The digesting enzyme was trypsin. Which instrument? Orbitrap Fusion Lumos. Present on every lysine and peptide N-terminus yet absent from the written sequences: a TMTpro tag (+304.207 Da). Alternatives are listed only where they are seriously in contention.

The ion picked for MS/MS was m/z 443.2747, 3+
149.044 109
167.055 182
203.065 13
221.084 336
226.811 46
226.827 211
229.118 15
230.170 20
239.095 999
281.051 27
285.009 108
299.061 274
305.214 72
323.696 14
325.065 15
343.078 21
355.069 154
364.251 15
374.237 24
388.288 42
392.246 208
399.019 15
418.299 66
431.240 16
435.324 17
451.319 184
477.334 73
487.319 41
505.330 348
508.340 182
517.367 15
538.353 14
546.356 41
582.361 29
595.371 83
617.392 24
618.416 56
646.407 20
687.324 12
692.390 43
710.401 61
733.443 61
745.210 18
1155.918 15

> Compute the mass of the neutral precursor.
From (m/z − 1.00728) × 3 we get 1326.802 Da.

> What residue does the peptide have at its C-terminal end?
Lysine, written K.

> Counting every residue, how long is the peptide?
It has 7 residues.

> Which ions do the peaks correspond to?
305.214 -> tag ion | 364.251 -> a1 | 392.246 -> b1 | 451.319 -> y1 | 477.334 -> a2 | 487.319 -> b2-H2O | 505.330 -> b2 | 508.340 -> y2 | 595.371 -> y3 | 618.416 -> b3 | 692.390 -> y4-H2O | 710.401 -> y4 | 733.443 -> b4

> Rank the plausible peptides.
1. SLIDSGK, fairly confident

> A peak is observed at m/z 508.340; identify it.
m/z 508.340 is identified as y2, representing the last 2 residues (GK), charge 1+.

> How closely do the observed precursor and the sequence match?
Error in ppm: +1.4 (calculated m/z 443.2741).

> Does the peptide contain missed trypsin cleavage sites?
None.

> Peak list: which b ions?
b1, b2, b3 and b4.